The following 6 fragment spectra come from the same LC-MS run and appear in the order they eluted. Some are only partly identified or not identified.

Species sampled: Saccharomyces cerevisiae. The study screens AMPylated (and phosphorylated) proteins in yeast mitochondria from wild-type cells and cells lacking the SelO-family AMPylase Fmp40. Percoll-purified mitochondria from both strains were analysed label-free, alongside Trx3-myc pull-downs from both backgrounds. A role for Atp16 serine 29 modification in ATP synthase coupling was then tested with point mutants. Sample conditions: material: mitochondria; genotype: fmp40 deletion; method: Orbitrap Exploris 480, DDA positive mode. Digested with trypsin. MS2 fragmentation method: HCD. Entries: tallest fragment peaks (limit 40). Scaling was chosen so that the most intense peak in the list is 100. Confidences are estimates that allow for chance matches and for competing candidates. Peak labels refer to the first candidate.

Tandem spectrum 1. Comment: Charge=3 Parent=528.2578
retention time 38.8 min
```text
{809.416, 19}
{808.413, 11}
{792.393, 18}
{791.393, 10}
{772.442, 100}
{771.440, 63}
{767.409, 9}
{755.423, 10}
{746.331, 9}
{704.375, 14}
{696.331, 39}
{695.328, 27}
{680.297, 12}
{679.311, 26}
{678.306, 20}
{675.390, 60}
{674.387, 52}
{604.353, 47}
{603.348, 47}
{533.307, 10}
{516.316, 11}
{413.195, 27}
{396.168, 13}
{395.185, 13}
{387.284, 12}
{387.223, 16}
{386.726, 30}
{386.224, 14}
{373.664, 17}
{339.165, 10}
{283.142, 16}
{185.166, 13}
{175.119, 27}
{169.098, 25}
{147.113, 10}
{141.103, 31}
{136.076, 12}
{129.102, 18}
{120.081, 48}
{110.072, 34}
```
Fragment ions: 147.113 y_1 | 129.102 y_1-H2O | 120.081 imm(F) | 136.076 imm(Y)
Candidate: KFSGNDTFQTFYK
Certainty: 35%
Competing matches: anything else (prob. 65%)

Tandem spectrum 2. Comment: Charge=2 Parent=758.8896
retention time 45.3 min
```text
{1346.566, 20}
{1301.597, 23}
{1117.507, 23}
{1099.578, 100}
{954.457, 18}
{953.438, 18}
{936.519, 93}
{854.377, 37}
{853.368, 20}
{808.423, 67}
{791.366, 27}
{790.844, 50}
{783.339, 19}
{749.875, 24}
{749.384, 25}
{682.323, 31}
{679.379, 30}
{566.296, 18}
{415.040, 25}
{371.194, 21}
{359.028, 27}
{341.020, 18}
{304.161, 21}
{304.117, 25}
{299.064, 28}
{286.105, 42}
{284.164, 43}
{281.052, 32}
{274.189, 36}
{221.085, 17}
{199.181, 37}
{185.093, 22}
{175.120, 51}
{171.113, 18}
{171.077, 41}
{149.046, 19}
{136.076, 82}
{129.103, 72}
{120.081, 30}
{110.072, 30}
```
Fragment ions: 175.120 y_1 | 274.189 y_2 | 566.296 y_4 | 679.379 y_5 | 808.423 y_6 | 936.519 y_7 | 1099.578 y_8 | 304.117 b_3 | 286.105 b_3-H2O | 749.384 parent-H2O²⁺ | 749.875 parent-NH3²⁺ | 136.076 imm(Y)
Candidate: ESSIYKELYEVR via the M+1 peak
Certainty: 99%
Molecular formula: C68H106N16O23
Matched intensity: 43%
Protein's organism: Saccharomyces cerevisiae

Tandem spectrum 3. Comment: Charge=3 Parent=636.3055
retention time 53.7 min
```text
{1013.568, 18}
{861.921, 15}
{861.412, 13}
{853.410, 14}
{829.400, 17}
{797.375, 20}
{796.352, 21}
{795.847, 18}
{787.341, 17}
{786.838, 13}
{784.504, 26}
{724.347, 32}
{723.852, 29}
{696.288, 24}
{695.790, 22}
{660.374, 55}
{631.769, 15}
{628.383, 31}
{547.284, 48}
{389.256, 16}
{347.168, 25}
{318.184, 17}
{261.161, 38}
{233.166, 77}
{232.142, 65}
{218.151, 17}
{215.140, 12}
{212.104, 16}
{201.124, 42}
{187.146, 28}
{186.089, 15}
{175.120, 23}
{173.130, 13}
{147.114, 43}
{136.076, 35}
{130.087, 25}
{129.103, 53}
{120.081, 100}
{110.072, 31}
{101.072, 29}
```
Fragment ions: 147.114 y_1 | 218.151 y_2 | 723.852 y_13²⁺ | 861.412 y_15²⁺ | 186.089 b_2 | 129.103 y_1-H2O | 130.087 y_1-NH3 | 201.124 y_2-NH3 | 101.072 imm(Q) | 120.081 imm(F) | 136.076 imm(Y) | 724.347 y_13²⁺ iso1 | 861.921 y_15²⁺ iso1
Candidate: GQQFALYESEAQLSVAK, carrying a potassium ion in place of a proton (+37.956 Da) at an undetermined site
Certainty: 40%
Competing matches: anything else (prob. 60%)

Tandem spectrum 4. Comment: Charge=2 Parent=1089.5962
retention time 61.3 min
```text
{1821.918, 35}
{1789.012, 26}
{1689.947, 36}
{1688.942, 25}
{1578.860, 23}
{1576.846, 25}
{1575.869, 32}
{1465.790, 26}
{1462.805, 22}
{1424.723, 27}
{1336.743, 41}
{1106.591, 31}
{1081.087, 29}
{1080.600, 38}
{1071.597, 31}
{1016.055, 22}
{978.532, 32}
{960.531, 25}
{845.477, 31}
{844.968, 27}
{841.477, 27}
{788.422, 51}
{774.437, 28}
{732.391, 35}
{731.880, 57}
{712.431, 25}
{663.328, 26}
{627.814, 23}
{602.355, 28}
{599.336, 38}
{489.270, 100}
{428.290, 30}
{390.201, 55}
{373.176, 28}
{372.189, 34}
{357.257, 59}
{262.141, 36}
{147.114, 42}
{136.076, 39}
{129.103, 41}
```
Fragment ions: 147.114 y_1 | 262.141 y_2 | 390.201 y_3 | 489.270 y_4 | 602.355 y_5 | 1071.597 y_9 | 1336.743 y_11 | 1465.790 y_12 | 1578.860 y_13 | 960.531 y_16²⁺ | 599.336 b_5 | 712.431 b_6 | 841.477 b_7 | 978.532 b_8 | 1106.591 b_9 | 731.880 b_12²⁺ | 1575.869 b_13 | 788.422 b_13²⁺ | 1688.942 b_14 | 844.968 b_14²⁺ | 1016.055 b_17²⁺ | 129.103 y_1-H2O | 372.189 y_3-H2O | 373.176 y_3-NH3 | 1080.600 parent-NH3²⁺ | 845.477 b_14²⁺ iso1 | 1689.947 b_14 iso1
Candidate: KEVEILEHQLNELIVQDK via the M+1 peak
Certainty: 99%
Molecular formula: C96H161N25O32
Matched intensity: 71%
Protein's organism: Saccharomyces cerevisiae

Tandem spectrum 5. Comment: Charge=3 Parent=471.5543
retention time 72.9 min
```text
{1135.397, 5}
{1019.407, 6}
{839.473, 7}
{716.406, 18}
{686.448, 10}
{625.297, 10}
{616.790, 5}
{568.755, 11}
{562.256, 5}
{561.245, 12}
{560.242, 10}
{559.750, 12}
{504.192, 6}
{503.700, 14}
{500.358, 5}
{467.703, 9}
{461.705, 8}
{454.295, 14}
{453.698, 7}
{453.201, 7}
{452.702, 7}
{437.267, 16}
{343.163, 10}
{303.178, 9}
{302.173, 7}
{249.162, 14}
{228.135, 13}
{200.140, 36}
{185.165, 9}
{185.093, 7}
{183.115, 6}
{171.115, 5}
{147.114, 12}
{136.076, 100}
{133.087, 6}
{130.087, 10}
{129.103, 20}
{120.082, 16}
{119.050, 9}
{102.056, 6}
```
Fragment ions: 147.114 y_1 | 560.242 y_4 | 461.705 y_7²⁺ | 568.755 y_9²⁺ | 625.297 y_10²⁺ | 129.103 y_1-H2O | 130.087 y_1-NH3 | 452.702 y_7-H2O²⁺ | 559.750 y_9-H2O²⁺ | 249.162 a_2 | 120.082 imm(F) | 136.076 imm(Y) | 453.201 y_7-H2O²⁺ iso1
Candidate: YLVDYAQDLFK with a calcium ion in place of two protons (+37.947 Da) (unlocalised)
Certainty: 90%
Protein's organism: Saccharomyces cerevisiae

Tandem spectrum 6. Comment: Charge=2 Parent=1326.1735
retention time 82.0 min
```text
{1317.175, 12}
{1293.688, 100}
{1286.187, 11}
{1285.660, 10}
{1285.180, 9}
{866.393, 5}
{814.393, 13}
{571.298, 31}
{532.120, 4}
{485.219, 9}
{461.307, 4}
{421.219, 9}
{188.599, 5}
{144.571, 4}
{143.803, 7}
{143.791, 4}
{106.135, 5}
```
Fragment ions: 485.219 y_3 | 571.298 b_4 | 814.393 b_6 | 421.219 y_3-CH4SO | 866.393 y_7-NH3 | 1317.175 parent-NH3²⁺
Candidate: RLWDQDIAIAGTGQIEGLLDYM[Oxidation]R via the M+1 peak
Certainty: 60%
Competing matches: anything else (prob. 40%)